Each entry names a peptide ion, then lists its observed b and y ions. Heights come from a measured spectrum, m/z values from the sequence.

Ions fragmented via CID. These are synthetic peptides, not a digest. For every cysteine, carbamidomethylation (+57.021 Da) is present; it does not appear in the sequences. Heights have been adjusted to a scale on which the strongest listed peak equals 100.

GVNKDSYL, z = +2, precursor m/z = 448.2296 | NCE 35
132.102(12) y1
136.074(2) imm(Y)
157.097(19) b2
271.140(4) b3
295.165(10) y2
370.185(7) y6++
382.197(3) y3
382.682(12) b7++
399.235(5) b4
419.719(1) y7++
497.224(5) y4
514.262(3) b5
601.294(11) b6
625.319(9) y5
739.362(100) y6
764.357(93) b7

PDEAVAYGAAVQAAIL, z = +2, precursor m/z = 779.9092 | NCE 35
245.186(10) y2
342.130(10) b3
413.167(15) b4
512.235(50) b5
515.319(35) y5
583.272(50) b6
614.387(30) y6
685.424(80) y7
746.336(100) b7
756.461(25) y8
803.357(15) b8
813.483(70) y9
874.394(100) b9
945.431(40) b10
976.546(60) y10
1044.500(50) b11
1047.583(85) y11
1146.652(5) y12
1172.558(15) b12
1243.595(5) b13
1314.632(65) b14

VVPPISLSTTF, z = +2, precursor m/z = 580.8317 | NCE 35
166.086(6) y1
199.144(7) b2
267.134(16) y2
368.182(6) y3
393.250(2) b4
455.214(70) y4
506.334(29) b5
568.298(16) y5
593.366(12) b6
655.330(34) y6
706.450(100) b7
768.414(1) y7
793.482(8) b8
865.467(3) y8
894.529(10) b9
962.519(17) y9
995.577(25) b10

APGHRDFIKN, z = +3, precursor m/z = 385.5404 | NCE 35
133.061(2) y1
169.097(5) b2
317.656(7) b6++
363.178(5) b4
374.240(56) y3
447.733(5) b8++
465.251(7) y7++
493.762(100) y8++
511.780(17) b9++
521.308(22) y4
542.288(29) y9++
894.458(5) b8

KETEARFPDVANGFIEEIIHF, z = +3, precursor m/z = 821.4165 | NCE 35
258.145(2) b2
303.145(20) y2
416.229(6) y3
488.235(2) b4
529.313(11) y4
537.764(14) b9++
559.272(2) b5
587.299(14) b10++
609.811(2) y10++
622.817(18) b11++
645.330(3) y11++
658.356(9) y5
679.839(20) b12++
694.864(2) y12++
708.349(16) b13++
715.373(4) b6
752.378(1) y13++
781.884(38) b14++
787.398(25) y6
800.904(4) y14++
838.426(21) b15++
862.442(5) b7
874.438(3) y15++
900.483(29) y7
902.947(10) b16++
952.489(3) y16++
959.495(10) b8
967.468(31) b17++
988.007(18) y17++
1024.010(45) b18++
1047.551(10) y8
1052.529(5) y18++
1074.521(6) b9
1080.552(100) b19++
1103.052(43) y19++
1104.572(35) y9
1149.082(3) b20++
1167.574(51) y20++
1173.590(6) b10
1218.615(10) y10
1244.627(6) b11
1289.652(6) y11
1358.670(1) b12
1388.721(8) y12

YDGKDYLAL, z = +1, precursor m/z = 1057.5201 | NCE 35
464.214(4) b4
579.241(17) b5
722.408(5) y6
742.304(25) b6
779.430(27) y7
855.388(87) b7
894.457(1) y8
926.425(100) b8

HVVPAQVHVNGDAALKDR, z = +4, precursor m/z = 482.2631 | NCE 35
175.119(8) y1
201.459(1) y5+++
209.624(15) y3++
217.132(2) b4++
237.135(24) b2
266.166(8) y4++
290.146(6) y2
301.685(7) y5++
316.679(3) b6++
336.203(12) b3
337.203(77) y6++
366.214(1) b7++
394.717(2) y7++
399.211(16) y11+++
418.241(19) y3
423.227(4) y8++
432.234(5) y12+++
433.256(2) b4
434.743(10) b8++
442.230(2) b13+++
465.909(1) b14+++
498.599(4) y14+++
503.604(3) b15+++
504.293(4) b5
529.783(19) y10++
531.325(100) y4
541.299(3) b10++
546.302(1) b16+++
563.973(100) y16+++
569.809(1) b11++
584.644(7) b17+++
596.995(4) y17+++
598.313(28) y11++
602.362(6) y5
627.323(54) b12++
632.352(9) b6
647.847(10) y12++
662.841(18) b13++
673.399(5) y6
698.360(9) b14++
711.876(3) y13++
731.420(9) b7
747.395(7) y14++
754.902(1) b15++
788.426(1) y7
795.921(21) y15++
845.448(2) y8
959.490(2) y9

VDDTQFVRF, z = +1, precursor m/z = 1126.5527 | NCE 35
696.383(2) y5
706.304(4) b6
797.430(100) y6
805.373(2) b7
912.457(94) y7
961.474(11) b8

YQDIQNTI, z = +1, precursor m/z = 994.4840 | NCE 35
292.129(4) b2
347.193(4) y3
407.156(15) b3
475.251(24) y4
520.240(23) b4
588.335(6) y5
648.299(52) b5
703.362(5) y6
762.342(37) b6
831.421(2) y7
863.389(100) b7

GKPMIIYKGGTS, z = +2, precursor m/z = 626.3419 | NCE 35
186.124(6) b2
283.176(1) b3
414.217(3) b4
449.235(8) y5
523.297(3) b10++
527.301(13) b5
533.784(100) y10++
573.821(10) b11++
612.299(20) y6
640.385(8) b6
725.383(46) y7
803.448(6) b7
838.467(36) y8
931.543(4) b8
969.507(7) y9
1045.586(1) b10
1066.560(80) y10

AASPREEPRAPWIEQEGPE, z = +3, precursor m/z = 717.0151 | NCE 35
245.113(9) y2
302.135(8) y3
431.177(6) y4
497.757(4) b9++
533.275(8) b10++
559.236(6) y5
674.841(18) b12++
688.278(12) y6
704.846(5) y12++
731.383(40) b13++
741.353(2) b7
795.905(26) b14++
801.362(5) y7
859.934(35) b15++
924.455(65) b16++
952.966(100) b17++
960.466(3) y16++
1003.982(2) y17++
1084.495(3) y9